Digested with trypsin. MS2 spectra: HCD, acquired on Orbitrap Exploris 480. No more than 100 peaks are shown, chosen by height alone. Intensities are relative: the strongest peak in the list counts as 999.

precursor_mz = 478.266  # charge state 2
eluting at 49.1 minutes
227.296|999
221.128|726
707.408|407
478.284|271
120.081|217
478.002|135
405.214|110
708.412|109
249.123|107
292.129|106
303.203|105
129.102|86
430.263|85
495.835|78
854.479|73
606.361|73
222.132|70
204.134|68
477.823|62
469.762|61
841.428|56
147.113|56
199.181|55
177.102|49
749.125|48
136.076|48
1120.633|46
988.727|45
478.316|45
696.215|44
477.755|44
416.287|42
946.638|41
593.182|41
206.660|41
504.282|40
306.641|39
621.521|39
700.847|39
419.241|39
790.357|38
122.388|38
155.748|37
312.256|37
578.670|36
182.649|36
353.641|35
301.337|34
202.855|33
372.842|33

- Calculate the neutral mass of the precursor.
  Neutral mass = 2 × (m/z − 1.00728) = 954.517 Da.

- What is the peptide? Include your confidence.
  TFTW(+3.99)LVGK
Confidence in the match: probable, 90%
Also possible: -

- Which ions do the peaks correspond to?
  a2 = 221.13; y6 = 707.41; imm. F = 120.08; int(TW(+3.99)L) = 405.21; y6+i = 708.41; b2 = 249.12; int(TW(+3.99)) = 292.13; y3 = 303.20; y1-H2O = 129.10; y7 = 854.48; y5 = 606.36; a2+i = 222.13; y2 = 204.13; y1 = 147.11; y4 = 416.29; int(TW(+3.99)LV) = 504.28

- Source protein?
  Unconventional myosin-Ic (MYO1C, O00159), residues 389 to 396.

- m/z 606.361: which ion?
  m/z 606.361 is due to y5, that is, the last 5 residues (WLVGK), charge 1+.